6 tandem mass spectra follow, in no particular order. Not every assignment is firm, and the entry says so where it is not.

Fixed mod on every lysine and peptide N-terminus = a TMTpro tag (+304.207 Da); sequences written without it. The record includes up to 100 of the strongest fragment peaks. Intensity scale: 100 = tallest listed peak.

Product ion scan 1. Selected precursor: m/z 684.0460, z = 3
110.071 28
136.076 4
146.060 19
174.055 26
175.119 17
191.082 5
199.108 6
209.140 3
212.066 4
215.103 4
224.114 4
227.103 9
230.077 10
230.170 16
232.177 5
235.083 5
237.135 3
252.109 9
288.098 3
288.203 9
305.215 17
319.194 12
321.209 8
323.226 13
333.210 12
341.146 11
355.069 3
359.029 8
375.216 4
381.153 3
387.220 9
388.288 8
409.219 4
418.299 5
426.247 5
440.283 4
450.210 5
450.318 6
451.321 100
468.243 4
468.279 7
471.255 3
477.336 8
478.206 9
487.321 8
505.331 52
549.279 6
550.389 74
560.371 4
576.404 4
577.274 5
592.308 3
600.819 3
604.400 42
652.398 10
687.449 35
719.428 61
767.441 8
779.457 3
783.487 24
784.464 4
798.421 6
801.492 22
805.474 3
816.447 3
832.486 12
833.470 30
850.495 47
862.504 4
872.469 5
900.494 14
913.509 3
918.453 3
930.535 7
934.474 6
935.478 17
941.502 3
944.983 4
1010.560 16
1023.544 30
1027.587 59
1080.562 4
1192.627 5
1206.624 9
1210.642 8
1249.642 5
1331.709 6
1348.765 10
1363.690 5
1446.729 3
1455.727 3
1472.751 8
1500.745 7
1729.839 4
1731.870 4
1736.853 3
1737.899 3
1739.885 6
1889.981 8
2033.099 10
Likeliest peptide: SIVDNW[Trp->Kynurenin]PENHVK, 90%
Modified residues: oxidation to kynurenine on W6; Protein's organism: Mus musculus; Observed mass: 2049.116 Da; Order not shown by the fragments: S1-I2
Fragment assignments:
mz,ion
451.321,y1
550.389,y2
719.428,b4
1027.587,y6
505.331,b2
604.400,b3
687.449,y3
1023.544,b6
833.470,b5
110.071,imm H
801.492,y4
305.215,tag ion
1010.560,y6-NH3
341.146,int(PEN)
230.077,int(DN)
227.103,int(PE)
252.109,int(NH)
478.206,int(PENH)
1472.751,a10
487.321,b2-H2O
477.336,a2
1500.745,b10
930.535,y5
1331.709,y8
199.108,int(PE-CO)
577.274,int(PENHV)
1363.690,b9
1249.642,b8
784.464,y4-NH3
215.103,int(VD)
224.114,int(NH-CO)
576.404,a3
1446.729,y9
600.819,y7-NH3^2+
237.135,int(HV)
805.474,a5
209.140,int(HV-CO)
381.153,int(ENH)
913.509,y5-NH3
816.447,b5-NH3

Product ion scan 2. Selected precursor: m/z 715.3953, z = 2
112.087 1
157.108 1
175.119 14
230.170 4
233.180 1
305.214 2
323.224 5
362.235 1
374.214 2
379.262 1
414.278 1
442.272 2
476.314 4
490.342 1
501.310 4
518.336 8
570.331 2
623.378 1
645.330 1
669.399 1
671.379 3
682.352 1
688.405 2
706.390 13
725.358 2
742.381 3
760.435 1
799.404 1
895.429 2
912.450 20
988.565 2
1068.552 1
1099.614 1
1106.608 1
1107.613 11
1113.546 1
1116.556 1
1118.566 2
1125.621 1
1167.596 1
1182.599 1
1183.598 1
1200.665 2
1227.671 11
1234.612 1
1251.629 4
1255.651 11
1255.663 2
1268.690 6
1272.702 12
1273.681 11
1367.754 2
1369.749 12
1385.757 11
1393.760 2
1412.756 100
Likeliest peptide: GRP[Oxidation]GPP[Oxidation]GTAGAR, 75%; else other, 25%
Observed mass: 1428.776 Da
Fragment assignments:
mz,ion
912.450,y10
175.119,y1
706.390,prec-H2O^2+
1227.671,a11
518.336,b2
501.310,b2-NH3
742.381,y8
671.379,b4-NH3
688.405,b4
1255.663,b11
305.214,tag ion
374.214,y4
895.429,y10-NH3
725.358,y8-NH3
112.087,imm R-NH3
490.342,a2
157.108,y1-H2O
362.235,b1
1167.596,b10-NH3
1068.552,y11
799.404,y9
645.330,y7

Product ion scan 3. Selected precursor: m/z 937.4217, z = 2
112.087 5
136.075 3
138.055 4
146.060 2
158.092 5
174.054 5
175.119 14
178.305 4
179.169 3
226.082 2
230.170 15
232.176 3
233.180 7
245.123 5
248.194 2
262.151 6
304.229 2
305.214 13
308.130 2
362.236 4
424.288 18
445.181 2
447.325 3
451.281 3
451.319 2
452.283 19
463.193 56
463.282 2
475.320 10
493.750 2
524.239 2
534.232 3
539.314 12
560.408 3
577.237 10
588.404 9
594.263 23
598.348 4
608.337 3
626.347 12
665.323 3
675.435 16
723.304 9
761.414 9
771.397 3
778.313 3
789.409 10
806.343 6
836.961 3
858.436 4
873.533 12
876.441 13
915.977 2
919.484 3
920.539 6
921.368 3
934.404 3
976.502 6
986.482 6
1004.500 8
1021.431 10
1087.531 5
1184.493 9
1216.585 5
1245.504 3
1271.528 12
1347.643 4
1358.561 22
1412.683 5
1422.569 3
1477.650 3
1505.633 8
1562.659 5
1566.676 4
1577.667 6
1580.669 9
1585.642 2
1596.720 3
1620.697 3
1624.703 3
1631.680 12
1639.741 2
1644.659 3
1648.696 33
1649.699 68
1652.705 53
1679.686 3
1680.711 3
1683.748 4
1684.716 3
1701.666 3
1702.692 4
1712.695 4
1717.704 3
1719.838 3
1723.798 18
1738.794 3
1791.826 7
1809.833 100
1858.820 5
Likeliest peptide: FSSYSQM[Oxidation]ENW[Dioxidation]SR, 90%
Modified residues: oxidation on M7 and dioxidation on W10; Protein's organism: Mus musculus; Observed mass: 1872.829 Da; Order not shown by the fragments: N9-W10
Fragment assignments:
mz,ion
463.193,y3-NH3
594.263,y4
1358.561,y11-CH4SO
452.283,b1
424.288,a1
175.119,y1
305.214,tag ion
876.441,b5
539.314,b2
1271.528,y10-CH4SO
626.347,b3
789.409,b4
1021.431,y8-CH4SO
577.237,y4-NH3
1184.493,y9-CH4SO
723.304,y5
761.414,a4
1004.500,b6
262.151,y2
976.502,a6
806.343,y6-CH4SO
986.482,b6-H2O
112.087,imm R-NH3
1216.585,b8-CH4SO
158.092,y1-NH3
1087.531,b7-CH4SO
245.123,y2-NH3
598.348,a3
858.436,b5-H2O
1422.569,y11
934.404,y7-CH4SO
608.337,b3-H2O
136.075,imm Y
771.397,b4-H2O

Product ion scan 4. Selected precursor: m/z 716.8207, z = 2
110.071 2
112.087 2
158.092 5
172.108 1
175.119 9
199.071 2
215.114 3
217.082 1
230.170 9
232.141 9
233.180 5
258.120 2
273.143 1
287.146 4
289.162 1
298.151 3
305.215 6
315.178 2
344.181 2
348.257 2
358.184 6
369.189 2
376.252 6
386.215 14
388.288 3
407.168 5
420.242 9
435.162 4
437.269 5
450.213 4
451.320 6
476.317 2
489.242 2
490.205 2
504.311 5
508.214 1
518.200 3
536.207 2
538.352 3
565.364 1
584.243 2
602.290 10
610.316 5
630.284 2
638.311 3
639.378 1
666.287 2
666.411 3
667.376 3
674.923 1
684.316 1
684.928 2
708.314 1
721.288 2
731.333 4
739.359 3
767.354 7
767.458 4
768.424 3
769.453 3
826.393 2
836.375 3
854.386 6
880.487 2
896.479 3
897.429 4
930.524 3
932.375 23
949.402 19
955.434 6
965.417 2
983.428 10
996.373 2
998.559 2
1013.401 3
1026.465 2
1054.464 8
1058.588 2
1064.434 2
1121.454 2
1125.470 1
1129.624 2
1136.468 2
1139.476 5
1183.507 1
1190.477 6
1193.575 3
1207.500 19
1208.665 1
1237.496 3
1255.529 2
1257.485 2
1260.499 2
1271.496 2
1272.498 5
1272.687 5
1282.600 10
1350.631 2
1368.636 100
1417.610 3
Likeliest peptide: DW[Dioxidation]ESEAM[Oxidation]GR, 90%
Modified residues: dioxidation on W2 and oxidation on M7; Protein's organism: Mus musculus; Observed mass: 1431.627 Da; Order not shown by the fragments: none
Fragment assignments:
mz,ion
949.402,y8-CH4SO
386.215,y4-CH4SO
602.290,y6-CH4SO
983.428,b5
232.141,y2
420.242,b1
175.119,y1
1054.464,b6
767.354,b3
854.386,b4
305.215,tag ion
955.434,a5
158.092,y1-NH3
610.316,a2
450.213,y4
731.333,y7-CH4SO
638.311,b2
215.114,y2-NH3
739.359,a3
836.375,b4-H2O
1013.401,y8
996.373,y8-NH3
965.417,b5-H2O
315.178,y3-CH4SO
1026.465,a6
666.287,y6
112.087,imm R-NH3
826.393,a4
708.314,prec-NH3^2+

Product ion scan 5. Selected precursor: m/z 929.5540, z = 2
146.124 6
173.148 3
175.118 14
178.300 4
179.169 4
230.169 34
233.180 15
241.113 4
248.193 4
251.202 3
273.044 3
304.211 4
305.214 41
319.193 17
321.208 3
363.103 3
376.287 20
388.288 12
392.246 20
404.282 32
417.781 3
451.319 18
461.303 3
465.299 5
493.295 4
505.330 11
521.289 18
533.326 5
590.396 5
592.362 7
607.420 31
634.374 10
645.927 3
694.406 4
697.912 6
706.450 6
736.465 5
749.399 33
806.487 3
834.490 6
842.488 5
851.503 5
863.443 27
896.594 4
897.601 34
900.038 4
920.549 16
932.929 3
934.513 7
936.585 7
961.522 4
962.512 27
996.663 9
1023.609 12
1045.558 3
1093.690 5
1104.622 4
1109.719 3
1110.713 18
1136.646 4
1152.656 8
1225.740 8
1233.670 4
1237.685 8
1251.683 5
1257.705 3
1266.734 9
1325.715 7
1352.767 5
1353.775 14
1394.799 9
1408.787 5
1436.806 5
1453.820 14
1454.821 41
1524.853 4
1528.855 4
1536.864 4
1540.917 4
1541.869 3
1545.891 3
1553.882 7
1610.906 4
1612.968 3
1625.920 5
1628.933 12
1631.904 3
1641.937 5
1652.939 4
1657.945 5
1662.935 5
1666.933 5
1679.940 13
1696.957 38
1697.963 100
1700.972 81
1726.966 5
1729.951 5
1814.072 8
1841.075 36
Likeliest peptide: VTSLESTVEKR at M+1, 99%
Modified residues: only the fixed ones; Protein's organism: Mus musculus; Observed mass: 1857.093 Da (M+1 peak); Order not shown by the fragments: T7-V8
Fragment assignments:
mz,ion
1454.821,y10 13C
305.214,tag ion
404.282,b1
607.420,y2
376.287,a1
1453.820,y10
1353.775,y9 13C
175.118,y1
1023.609,y6
505.330,b2
1152.656,y7
936.585,y5
592.362,b3
834.490,b5
1436.806,y10-NH3
590.396,y2-NH3
736.465,y3
1352.767,y9
806.487,a5

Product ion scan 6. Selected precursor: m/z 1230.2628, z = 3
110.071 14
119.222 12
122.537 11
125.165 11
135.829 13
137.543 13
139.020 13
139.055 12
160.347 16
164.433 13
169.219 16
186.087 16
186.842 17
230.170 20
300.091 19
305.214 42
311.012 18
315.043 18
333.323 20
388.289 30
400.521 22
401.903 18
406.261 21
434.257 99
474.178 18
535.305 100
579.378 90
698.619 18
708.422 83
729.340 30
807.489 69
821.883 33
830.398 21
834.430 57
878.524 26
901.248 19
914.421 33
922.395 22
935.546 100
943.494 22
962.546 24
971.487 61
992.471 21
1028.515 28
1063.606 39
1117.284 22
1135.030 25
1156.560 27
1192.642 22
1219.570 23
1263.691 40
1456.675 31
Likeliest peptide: ETPW[Oxidation]HGQGQDQGQGPSQESAAEQGAVEKQ, 40%; else ETP[Oxidation]WHGQGQDQGQGPSQESAAEQGAVEKQ, 35%; else other, 25%
Observed mass: 3687.767 Da
Fragment assignments (first sequence):
mz,ion
935.546,y6
535.305,b2
434.257,b1
579.378,y2
708.422,y3
807.489,y4
971.487,b5
834.430,b4
305.214,tag ion
1263.691,y9
1063.606,y7
1456.675,b10
1028.515,b6
1156.560,b7
878.524,y5
943.494,a5
1192.642,y8
406.261,a1
186.087,int(GQ)
110.071,imm H

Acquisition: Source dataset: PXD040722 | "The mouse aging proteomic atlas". Taxon: Mus musculus. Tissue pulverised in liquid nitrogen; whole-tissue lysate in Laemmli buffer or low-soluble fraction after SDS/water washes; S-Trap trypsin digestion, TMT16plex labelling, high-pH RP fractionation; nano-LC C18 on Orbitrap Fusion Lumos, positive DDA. The protease used was trypsin. The instrument used was Orbitrap Fusion Lumos.